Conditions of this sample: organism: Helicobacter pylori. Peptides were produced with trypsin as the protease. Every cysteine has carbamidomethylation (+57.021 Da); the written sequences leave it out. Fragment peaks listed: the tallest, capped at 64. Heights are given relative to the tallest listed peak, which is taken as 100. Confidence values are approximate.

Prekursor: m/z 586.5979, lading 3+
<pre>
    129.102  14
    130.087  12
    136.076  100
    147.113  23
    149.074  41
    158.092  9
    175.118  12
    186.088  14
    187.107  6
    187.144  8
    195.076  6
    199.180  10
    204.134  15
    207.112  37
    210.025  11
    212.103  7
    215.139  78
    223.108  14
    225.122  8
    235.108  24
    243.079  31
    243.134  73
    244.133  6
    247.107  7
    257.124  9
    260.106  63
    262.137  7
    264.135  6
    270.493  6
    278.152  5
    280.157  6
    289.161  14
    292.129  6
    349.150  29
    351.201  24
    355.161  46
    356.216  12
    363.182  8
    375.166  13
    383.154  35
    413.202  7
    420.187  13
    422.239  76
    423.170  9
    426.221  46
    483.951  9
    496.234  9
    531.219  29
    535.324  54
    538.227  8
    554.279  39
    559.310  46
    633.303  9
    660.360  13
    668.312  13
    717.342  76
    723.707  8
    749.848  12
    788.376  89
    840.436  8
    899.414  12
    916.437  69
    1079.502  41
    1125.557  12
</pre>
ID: MQYANAYQAYQHNR
Reliability: 0.99
Lower-ranked matches: none
Modifications: none | Elemental formula: C76H108N24O23S | Calculated mass: 1756.7740 Da | Precursor mass error: -1.2 ppm | Bonds covered: 10 of 13 | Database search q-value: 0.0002 | Residues whose order the peaks leave open: M1-Q2, A4-A6
Peaks accounted for:
136.076  imm(Y)
158.092  y1-NH3
175.118  y1
186.088  internal AN
207.112  internal YA-CO
235.108  internal YA
243.079  b2-NH3
257.124  internal ANA
260.106  b2
264.135  internal QY-CO
289.161  y2
292.129  internal QY
349.150  internal YAN
420.187  internal YANA
423.170  b3
426.221  y3
554.279  y4
668.312  y11^2
717.342  y5
749.848  y12^2
788.376  y6
899.414  y7-NH3
916.437  y7
1079.502  y8